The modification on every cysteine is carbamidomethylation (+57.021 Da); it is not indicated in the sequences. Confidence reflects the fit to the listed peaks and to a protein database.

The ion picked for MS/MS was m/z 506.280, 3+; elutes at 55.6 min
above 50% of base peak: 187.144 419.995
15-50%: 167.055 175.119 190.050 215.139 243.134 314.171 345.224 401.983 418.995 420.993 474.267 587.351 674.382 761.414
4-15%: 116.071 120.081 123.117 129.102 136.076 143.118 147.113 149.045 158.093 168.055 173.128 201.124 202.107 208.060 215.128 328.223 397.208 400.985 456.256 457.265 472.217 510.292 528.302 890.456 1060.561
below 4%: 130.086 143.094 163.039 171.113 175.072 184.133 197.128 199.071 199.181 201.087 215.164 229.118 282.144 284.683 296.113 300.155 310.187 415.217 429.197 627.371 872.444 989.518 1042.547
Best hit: TILEAVESSLEGLR
Probability correct: 0.99
PTMs: none
Elemental formula: C65H113N17O24
Monoisotopic mass: 1515.8144 Da
Intensity explained: 56%
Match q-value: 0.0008
Protein: UGSC-like domain-containing protein (HA285_05430, A0A7J4MW94)
Residues: 45-58
Protein's organism: Methanothermobacter thermautotrophicus
Observed mass: 1515.818 Da
Residues the ladder does not order: T1-I2, G12-L13
Peak annotations:
143.118,internal AV-CO
158.093,y(1)-NH3
171.113,internal AV
173.128,internal SL-CO
175.072,internal SS
175.119,y(1)
187.144,a(2)
197.128,b(2)-H2O
201.087,internal EA
201.124,internal SL
215.139,b(2)
229.118,internal VE
243.134,internal LE
282.144,internal EAV-H2O
300.155,internal EAV
314.171,internal LEA
328.223,b(3)
345.224,y(3)
397.208,y(11)+++
429.197,internal EAVE
456.256,y(4)-H2O
457.265,b(4)
474.267,y(4)
510.292,b(5)-H2O
528.302,b(5)
587.351,y(5)
627.371,b(6)
674.382,y(6)
761.414,y(7)
872.444,y(8)-H2O
890.456,y(8)
989.518,y(9)
1042.547,y(10)-H2O
1060.561,y(10)

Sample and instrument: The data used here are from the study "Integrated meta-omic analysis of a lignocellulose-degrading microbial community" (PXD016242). The digestion used trypsin. For these measurements the instrument was Q Exactive and fragmentation was done by HCD.